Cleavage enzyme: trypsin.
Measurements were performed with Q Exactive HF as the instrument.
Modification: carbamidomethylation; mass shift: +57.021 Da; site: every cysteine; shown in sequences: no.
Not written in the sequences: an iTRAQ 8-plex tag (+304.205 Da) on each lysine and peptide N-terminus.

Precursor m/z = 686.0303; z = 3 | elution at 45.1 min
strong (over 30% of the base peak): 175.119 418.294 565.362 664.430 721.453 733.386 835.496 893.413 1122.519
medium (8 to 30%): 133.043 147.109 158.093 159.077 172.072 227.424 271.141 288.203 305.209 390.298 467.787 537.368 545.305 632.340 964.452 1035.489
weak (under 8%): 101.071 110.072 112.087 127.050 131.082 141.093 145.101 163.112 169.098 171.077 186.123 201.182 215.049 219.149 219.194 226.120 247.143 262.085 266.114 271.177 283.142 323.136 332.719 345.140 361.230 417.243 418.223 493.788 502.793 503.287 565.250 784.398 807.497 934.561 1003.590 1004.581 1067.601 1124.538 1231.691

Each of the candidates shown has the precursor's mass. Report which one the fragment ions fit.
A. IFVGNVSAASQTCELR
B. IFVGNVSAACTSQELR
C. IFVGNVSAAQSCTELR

The peptide is IFVGNVSAACTSQELR (B).

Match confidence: almost certain, 99%
Peak identities:
mz,ion
101.071,imm Q
112.087,imm R-NH3
131.082,internal-SA-CO
133.043,imm C(cam)
158.093,y1-NH3
159.077,internal-SA
172.072,internal-GN
175.119,y1
219.149,internal-FV-CO
247.143,internal-FV
262.085,internal-CT
271.141,internal-VGN
271.177,y2-NH3
288.203,y2
345.140,internal-SQE
390.298,a1
417.243,y3
418.294,b1
537.368,a2
545.305,y4
565.362,b2
632.340,y5
664.430,b3
721.453,b4
733.386,y6
807.497,a5
835.496,b5
893.413,y7
934.561,b6
964.452,y8
1003.590,b7-H2O
1004.581,b7-NH3
1035.489,y9
1122.519,y10